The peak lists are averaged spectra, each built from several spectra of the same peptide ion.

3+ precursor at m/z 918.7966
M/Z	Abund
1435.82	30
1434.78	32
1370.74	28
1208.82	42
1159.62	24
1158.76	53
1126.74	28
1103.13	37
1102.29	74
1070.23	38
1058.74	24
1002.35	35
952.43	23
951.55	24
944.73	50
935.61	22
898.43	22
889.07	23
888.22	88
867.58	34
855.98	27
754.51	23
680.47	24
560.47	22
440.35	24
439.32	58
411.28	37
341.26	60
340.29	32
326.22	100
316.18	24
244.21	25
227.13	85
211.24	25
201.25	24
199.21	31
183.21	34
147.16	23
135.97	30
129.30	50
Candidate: IPEVISLDIPDKPEEGATAVM[Oxidation]EEQK
How sure: almost certain, 99%
Runners-up: -
Theoretical neutral mass: 2753.3681 Da; Matched intensity: 46%; Bonds covered: 12 of 24; Stretches of unproven order: I1-P2, P10-K12, P13-A17, T18-V20, M21-Q24
Peak annotations: y1 (147.16) | y5 (680.47) | y8 (951.55) | y13 (1434.78) | y16++ (888.22) | y17++ (944.73) | y18++ (1002.35) | y19++ (1058.74) | y20++ (1102.29) | y21++ (1158.76) | b2 (211.24) | b3 (340.29) | b4 (439.32) | b8 (867.58) | y17-H2O++ (935.61) | a2 (183.21) | b4 M+1 (440.35) | y13 M+1 (1435.82)

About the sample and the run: The sample comes from Zea mays. Fragmented using HCD. Low-resolution MS/MS; allow 0.5 m/z on fragment masses.